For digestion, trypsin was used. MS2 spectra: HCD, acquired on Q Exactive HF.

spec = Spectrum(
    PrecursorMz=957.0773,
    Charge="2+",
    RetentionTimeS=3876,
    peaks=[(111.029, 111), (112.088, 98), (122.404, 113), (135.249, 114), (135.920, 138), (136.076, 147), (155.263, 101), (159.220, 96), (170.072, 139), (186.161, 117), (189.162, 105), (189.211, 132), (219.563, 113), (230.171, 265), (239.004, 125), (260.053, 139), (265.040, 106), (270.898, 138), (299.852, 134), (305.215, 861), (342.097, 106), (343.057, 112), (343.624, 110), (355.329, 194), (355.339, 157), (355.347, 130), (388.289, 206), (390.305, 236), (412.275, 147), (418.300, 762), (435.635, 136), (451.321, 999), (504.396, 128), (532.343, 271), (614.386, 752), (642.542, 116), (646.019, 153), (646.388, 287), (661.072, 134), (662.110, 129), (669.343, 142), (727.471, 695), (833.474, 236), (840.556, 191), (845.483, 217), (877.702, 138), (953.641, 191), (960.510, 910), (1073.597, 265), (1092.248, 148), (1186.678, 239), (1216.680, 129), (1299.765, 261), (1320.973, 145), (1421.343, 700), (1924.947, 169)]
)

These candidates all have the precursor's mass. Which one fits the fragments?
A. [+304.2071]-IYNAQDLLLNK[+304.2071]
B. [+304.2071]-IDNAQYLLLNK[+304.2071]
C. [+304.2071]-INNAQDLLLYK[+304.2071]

Candidate C, [+304.2071]-INNAQDLLLYK[+304.2071]. Compare the matched b and y ions: 2 for A, 2 for B and 13 for C.

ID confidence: 0.99
Fragment ions: [(136.076, "imm(Y)"), (305.215, "tag ion"), (390.305, "a1"), (418.300, "b1"), (451.321, "y1"), (532.343, "b2"), (614.386, "y2"), (646.388, "b3"), (727.471, "y3"), (840.556, "y4"), (845.483, "b5"), (953.641, "y5"), (960.510, "b6"), (1073.597, "b7"), (1186.678, "b8"), (1299.765, "b9")]